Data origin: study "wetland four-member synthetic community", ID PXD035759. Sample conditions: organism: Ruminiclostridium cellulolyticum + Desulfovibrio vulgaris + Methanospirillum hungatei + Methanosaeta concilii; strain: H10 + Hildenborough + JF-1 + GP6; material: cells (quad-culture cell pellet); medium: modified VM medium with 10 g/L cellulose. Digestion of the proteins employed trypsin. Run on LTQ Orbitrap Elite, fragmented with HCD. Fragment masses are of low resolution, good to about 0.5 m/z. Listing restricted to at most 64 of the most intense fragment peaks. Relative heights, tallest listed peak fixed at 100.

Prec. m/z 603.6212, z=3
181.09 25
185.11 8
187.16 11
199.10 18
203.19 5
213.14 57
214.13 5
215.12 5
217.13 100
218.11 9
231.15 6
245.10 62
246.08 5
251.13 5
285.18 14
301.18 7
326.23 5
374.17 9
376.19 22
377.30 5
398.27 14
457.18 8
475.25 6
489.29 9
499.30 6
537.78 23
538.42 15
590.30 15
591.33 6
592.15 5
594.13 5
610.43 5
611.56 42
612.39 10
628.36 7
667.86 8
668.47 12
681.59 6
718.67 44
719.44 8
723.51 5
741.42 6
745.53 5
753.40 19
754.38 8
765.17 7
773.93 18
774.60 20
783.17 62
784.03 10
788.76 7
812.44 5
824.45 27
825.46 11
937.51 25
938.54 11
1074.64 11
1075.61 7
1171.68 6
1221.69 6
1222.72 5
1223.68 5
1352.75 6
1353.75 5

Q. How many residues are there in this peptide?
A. The peptide has 15 residues.

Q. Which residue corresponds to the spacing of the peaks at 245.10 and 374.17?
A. The distance between the peaks is 129.07, which fits the residue mass of glutamate (E), 129.04.

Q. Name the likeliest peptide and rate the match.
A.
1) DEETIFHLAYTIYHG 0.99

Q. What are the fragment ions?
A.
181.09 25 ?
185.11 8 ?
187.16 11 ?
199.10 18 ?
203.19 5 ?
213.14 57 y2
214.13 5 ?
215.12 5 ?
217.13 100 a2
218.11 9 ?
231.15 6 ?
245.10 62 b2
246.08 5 ?
251.13 5 ?
285.18 14 ?
301.18 7 ?
326.23 5 ?
374.17 9 b3
376.19 22 y3
377.30 5 ?
398.27 14 ?
457.18 8 b4-H2O
475.25 6 b4
489.29 9 y4
499.30 6 ?
537.78 23 y9^2
538.42 15 ?
590.30 15 y5
591.33 6 y5+i
592.15 5 ?
594.13 5 ?
610.43 5 b10^2
611.56 42 y10^2
612.39 10 ?
628.36 7 ?
667.86 8 y11^2
668.47 12 ?
681.59 6 ?
718.67 44 y12^2
719.44 8 ?
723.51 5 ?
741.42 6 ?
745.53 5 ?
753.40 19 y6
754.38 8 y6+i
765.17 7 ?
773.93 18 y13-H2O^2
774.60 20 ?
783.17 62 y13^2
784.03 10 ?
788.76 7 ?
812.44 5 ?
824.45 27 y7
825.46 11 y7+i
937.51 25 y8
938.54 11 y8+i
1074.64 11 y9
1075.61 7 y9+i
1171.68 6 ?
1221.69 6 y10
1222.72 5 y10+i
1223.68 5 ?
1352.75 6 ?
1353.75 5 ?

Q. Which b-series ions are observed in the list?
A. b2, b3, b4 and b10.

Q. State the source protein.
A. Peptidase domain protein (Ccel_2583, B8I6R9, Ruminiclostridium cellulolyticum), residues 475 to 489.

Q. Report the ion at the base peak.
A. Peak at m/z 217.13, assigned a2: the first 2 residues (DE), charge 1+, minus CO.